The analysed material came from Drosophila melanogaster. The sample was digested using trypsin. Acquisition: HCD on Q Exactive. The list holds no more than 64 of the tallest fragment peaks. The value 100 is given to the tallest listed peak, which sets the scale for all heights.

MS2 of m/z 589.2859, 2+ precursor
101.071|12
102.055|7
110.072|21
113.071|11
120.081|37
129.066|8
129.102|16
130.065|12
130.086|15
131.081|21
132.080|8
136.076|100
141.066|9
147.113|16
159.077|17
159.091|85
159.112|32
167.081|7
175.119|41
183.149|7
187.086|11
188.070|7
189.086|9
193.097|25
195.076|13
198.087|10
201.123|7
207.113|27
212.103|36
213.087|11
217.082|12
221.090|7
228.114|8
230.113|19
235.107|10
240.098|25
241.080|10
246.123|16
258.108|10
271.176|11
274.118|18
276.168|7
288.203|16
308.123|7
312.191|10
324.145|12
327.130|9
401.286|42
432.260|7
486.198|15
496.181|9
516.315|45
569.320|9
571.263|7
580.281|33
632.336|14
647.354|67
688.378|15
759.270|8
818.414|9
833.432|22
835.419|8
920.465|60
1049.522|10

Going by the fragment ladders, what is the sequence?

Neutral precursor mass: 1176.557 Da, from m/z 589.2859 at charge 2+.

y series (read from the C-terminus; start 19.018, water plus a proton):
y1 175.119: +156.101 = R
y2 288.203: +113.084 = L/I
y3 401.286: +113.083 = L/I
y4 516.315: +115.029 = D
y5 647.354: +131.039 = M
y6 833.432: +186.078 = W
y7 920.465: +87.033 = S
MH+ minus the last y ion: 257.10 = a mass that would fit A + W, or E + Q

These singly charged ions give only part of the sequence: [257.10]SWMDLLR. Leu and Ile weigh the same, so both are written L.

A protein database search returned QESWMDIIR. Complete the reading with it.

QE weighs 257.101, for the gap of 257.10.
Peptide mass: 1176.560 Da (calculated).

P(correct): 99%
Peak assignments:
mz,ion
175.12,y1+
288.20,y2+
401.29,y3+
516.32,y4+
647.35,y5+
833.43,y6+
920.47,y7+
258.11,b2+
271.18,y2-NH3+
240.10,b2-H2O+
241.08,b2-NH3+
327.13,b3-H2O+
759.27,b6-H2O+
101.07,a1+
230.11,a2+
580.28,precursor-H2O++
189.09,int. ES-CO
217.08,int. ES
246.12,int. SW-CO
274.12,int. SW
102.06,immonium E
159.09,immonium W